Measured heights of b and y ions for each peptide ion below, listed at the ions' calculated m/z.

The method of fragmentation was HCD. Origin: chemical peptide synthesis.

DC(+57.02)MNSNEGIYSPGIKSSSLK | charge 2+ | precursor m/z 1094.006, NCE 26
147.113 54 [y1]
276.065 209 [b2]
347.229 81 [y3]
434.261 59 [y4]
521.148 73 [b4]
521.293 264 [y5]
608.180 206 [b5]
649.388 233 [y6]
851.266 300 [b7]
890.957 312 [y17 2+]
908.287 183 [b8]
916.546 999 [y9]
956.478 286 [y18 2+]
1003.578 827 [y10]
1036.493 742 [y19 2+]
1166.642 769 [y11]
1184.435 134 [b10]
1271.467 199 [b11]
1279.726 89 [y12]
1336.747 518 [y13]
1465.790 66 [y14]
1579.833 55 [y15]

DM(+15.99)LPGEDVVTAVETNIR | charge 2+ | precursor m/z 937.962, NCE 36
175.119 235 [y1]
263.070 999 [b2]
503.294 242 [y4]
632.336 150 [y5]
731.405 221 [y6]
802.442 263 [y7]
903.489 744 [y8]
1002.558 686 [y9]
1101.626 318 [y10]
1216.653 286 [y11]
1345.696 147 [y12]
1402.717 194 [y13]
1499.770 892 [y14]

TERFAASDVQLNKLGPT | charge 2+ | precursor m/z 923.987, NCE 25
217.118 118 [y2]
274.140 62 [y3]
387.224 41 [y4]
439.704 6 [b8 2+]
489.238 11 [b9 2+]
515.319 91 [y5]
534.267 16 [b4]
553.267 68 [b10 2+]
605.304 37 [b5]
609.809 39 [b11 2+]
629.362 84 [y6]
666.831 35 [b12 2+]
676.341 57 [b6]
730.878 159 [b13 2+]
730.891 159 [y14 2+]
742.446 40 [y7]
763.373 33 [b7]
787.420 999 [b14 2+]
808.941 91 [y15 2+]
815.931 593 [b15 2+]
864.457 55 [b16 2+]
870.504 34 [y8]
873.463 53 [y16 2+]
878.400 237 [b8]
969.573 117 [y9]
977.469 121 [b9]
1105.527 157 [b10]
1171.632 16 [y11]
1218.611 149 [b11]
1242.669 22 [y12]
1332.654 148 [b12]
1460.749 90 [b13]
1460.774 90 [y14]
1573.833 27 [b14]
1630.855 24 [b15]

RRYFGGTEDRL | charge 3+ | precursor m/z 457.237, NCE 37
132.102 234 [y1]
157.108 204 [b2 2+]
238.640 66 [b3 2+]
288.203 446 [y2]
317.164 56 [y5 2+]
340.685 56 [b5 2+]
403.230 432 [y3]
419.720 179 [b7 2+]
484.241 551 [b8 2+]
532.273 411 [y4]
541.754 999 [b9 2+]
633.320 205 [y5]
690.342 243 [y6]
747.363 413 [y7]
894.432 105 [y8]
1057.495 70 [y9]

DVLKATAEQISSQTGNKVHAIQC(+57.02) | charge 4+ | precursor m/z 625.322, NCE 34
179.048 999 [y1]
215.103 357 [b2]
307.107 296 [y2]
328.187 72 [b3]
350.205 10 [b7 2+]
414.727 61 [b8 2+]
420.191 55 [y3]
456.282 11 [b4]
477.233 13 [y13 3+]
478.756 40 [b9 2+]
491.228 18 [y4]
513.761 22 [y9 2+]
527.319 54 [b5]
564.285 35 [y10 2+]
578.814 18 [b11 2+]
622.330 20 [b12 2+]
628.287 101 [y5]
628.366 61 [b6]
670.020 22 [b19 3+]
671.830 98 [y12 2+]
693.699 17 [b20 3+]
699.404 141 [b7]
715.346 391 [y13 2+]
724.367 61 [y20 3+]
727.356 46 [y6]
731.394 22 [b21 3+]
762.062 20 [y21 3+]
765.394 18 [b15 2+]
771.888 145 [y14 2+]
828.446 142 [b8]
835.918 17 [y15 2+]
956.505 140 [b9]
1026.515 43 [y9]
1127.563 46 [y10]

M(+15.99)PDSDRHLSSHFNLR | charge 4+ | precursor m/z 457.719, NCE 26
175.119 43 [y1]
245.095 14 [b2]
275.161 73 [y4 2+]
288.203 52 [y2]
325.179 10 [y8 3+]
343.690 102 [y5 2+]
359.645 27 [b6 2+]
370.865 8 [y9 3+]
381.501 48 [b10 3+]
387.206 41 [y6 2+]
402.246 243 [y3]
422.899 97 [y10 3+]
427.188 17 [b11 3+]
461.241 12 [y11 3+]
487.264 85 [y8 2+]
490.252 191 [y12 3+]
528.594 306 [y13 3+]
549.314 366 [y4]
555.794 55 [y9 2+]
560.945 999 [y14 3+]
571.748 46 [b10 2+]
633.844 17 [y10 2+]
640.278 31 [b11 2+]
686.373 36 [y5]
734.874 41 [y12 2+]
773.405 30 [y6]
792.387 66 [y13 2+]
860.437 43 [y7]

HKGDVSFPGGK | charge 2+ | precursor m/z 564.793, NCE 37
147.113 244 [y1]
204.134 167 [y2]
261.156 160 [y3]
266.161 160 [b2]
358.208 999 [y4]
438.210 52 [b4]
496.264 74 [y10 2+]
505.277 115 [y5]
537.278 26 [b5]
592.309 62 [y6]
624.310 49 [b6]
691.377 71 [y7]
771.378 136 [b7]
806.404 45 [y8]
863.426 284 [y9]
991.521 113 [y10]

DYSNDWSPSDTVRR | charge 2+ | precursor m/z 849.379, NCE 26
175.119 65 [y1]
279.098 20 [b2]
415.728 25 [y7 2+]
459.244 26 [y8 2+]
480.173 13 [b4]
531.336 212 [y4]
552.283 851 [y9 2+]
595.199 42 [b5]
609.797 22 [y10 2+]
646.363 12 [y5]
666.818 18 [y11 2+]
710.334 56 [y12 2+]
781.279 27 [b6]
791.866 999 [y13 2+]
830.448 45 [y7]
868.311 47 [b7]
917.480 28 [y8]
1103.559 17 [y9]
1167.422 55 [b10]
1218.586 12 [y10]
1523.640 70 [b13]

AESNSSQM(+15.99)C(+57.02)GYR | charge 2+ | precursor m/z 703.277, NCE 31
175.119 282 [y1]
201.087 779 [b2]
288.119 205 [b3]
555.234 594 [y4]
603.237 379 [y10 2+]
702.270 400 [y5]
830.328 377 [y6]
917.360 999 [y7]
1004.392 500 [y8]
1118.435 438 [y9]
1205.467 619 [y10]

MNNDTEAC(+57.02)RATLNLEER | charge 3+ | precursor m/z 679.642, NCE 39
175.119 999 [y1]
246.091 311 [b2]
304.162 823 [y2]
433.204 83 [y3]
546.288 83 [y4]
551.304 88 [y9 2+]
631.320 154 [y10 2+]
660.331 281 [y5]
666.838 688 [y11 2+]
731.359 390 [y12 2+]
773.415 206 [y6]
781.883 815 [y13 2+]
839.397 336 [y14 2+]
874.463 228 [y7]
896.418 307 [y15 2+]
945.500 384 [y8]
953.440 399 [y16 2+]

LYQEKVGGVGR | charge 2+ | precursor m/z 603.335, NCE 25
175.119 161 [y1]
232.140 147 [y2]
277.155 228 [b2]
388.230 107 [y4]
405.213 329 [b3]
445.252 819 [y5]
465.262 999 [y9 2+]
534.256 283 [b4]
544.320 837 [y6]
546.793 860 [y10 2+]
662.351 168 [b5]
672.415 481 [y7]
761.419 369 [b6]
801.458 705 [y8]
818.441 183 [b7]
875.462 43 [b8]
929.516 502 [y9]